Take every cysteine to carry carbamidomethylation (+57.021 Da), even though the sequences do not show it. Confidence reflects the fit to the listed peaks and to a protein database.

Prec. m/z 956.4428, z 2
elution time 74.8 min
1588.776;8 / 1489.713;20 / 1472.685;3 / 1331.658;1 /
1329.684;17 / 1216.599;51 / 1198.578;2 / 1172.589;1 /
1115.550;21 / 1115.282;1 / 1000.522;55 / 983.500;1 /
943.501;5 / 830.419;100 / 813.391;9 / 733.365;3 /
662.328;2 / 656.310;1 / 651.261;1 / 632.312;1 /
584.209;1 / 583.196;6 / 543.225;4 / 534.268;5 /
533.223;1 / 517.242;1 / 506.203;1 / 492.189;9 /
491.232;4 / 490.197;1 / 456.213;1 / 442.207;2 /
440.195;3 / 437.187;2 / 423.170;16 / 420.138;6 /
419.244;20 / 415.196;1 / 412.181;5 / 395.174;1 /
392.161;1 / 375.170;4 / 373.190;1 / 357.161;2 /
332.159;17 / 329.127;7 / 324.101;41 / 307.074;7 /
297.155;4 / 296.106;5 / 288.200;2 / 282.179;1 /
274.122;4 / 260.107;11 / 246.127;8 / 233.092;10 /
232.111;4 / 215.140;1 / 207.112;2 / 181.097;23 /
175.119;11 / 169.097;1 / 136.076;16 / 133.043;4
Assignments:
  175.119 y1
  288.200 y2
  419.244 y3
  534.268 y4
  662.328 y5
  733.365 y6
  830.419 y7
  943.501 y8
  1000.522 y9
  1115.550 y10
  1216.599 y11
  1329.684 y12
  1489.713 y13
  1588.776 y14
  324.101 b2
  423.170 b3
  583.196 b4
  517.242 y4-NH3
  813.391 y7-NH3
  983.500 y9-NH3
  1198.578 y11-H2O
  1472.685 y13-NH3
  296.106 a2
  395.174 a3
  169.097 int(PA)
  215.140 int(IT)
  232.111 int(CV-CO)
  246.127 int(CI-CO)
  260.107 int(CV)
  274.122 int(CI)
  282.179 int(IPA)
  297.155 int(PAQ)
  357.161 int(CIT-H2O)
  373.190 int(VCI)
  375.170 int(CIT)
  412.181 int(PAQD)
  420.138 int(CVC)
  490.197 int(CITD)
  533.223 int(CVCI)
  543.225 int(PAQDM)
  656.310 int(PAQDMI)
  133.043 imm C(cam)
  136.076 imm Y
Top candidate: YCVCITDGIPAQDMIR (prob. 99%)
Precursor error: +1.1 ppm
Matched intensity: 83%
Cleavages seen: 14 of 15
Precursor neutral mass: 1910.871 Da

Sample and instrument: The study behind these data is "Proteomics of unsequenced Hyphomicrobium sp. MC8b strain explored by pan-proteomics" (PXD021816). The sample analysed here came from Hyphomicrobium sp. MC8b. Recorded for this sample: strain: MC8b; material: cells; medium: mineral minimal medium; time: exponential phase; genome: PRJEB40967. Cleaved with trypsin. The peptides were measured on Q Exactive HF.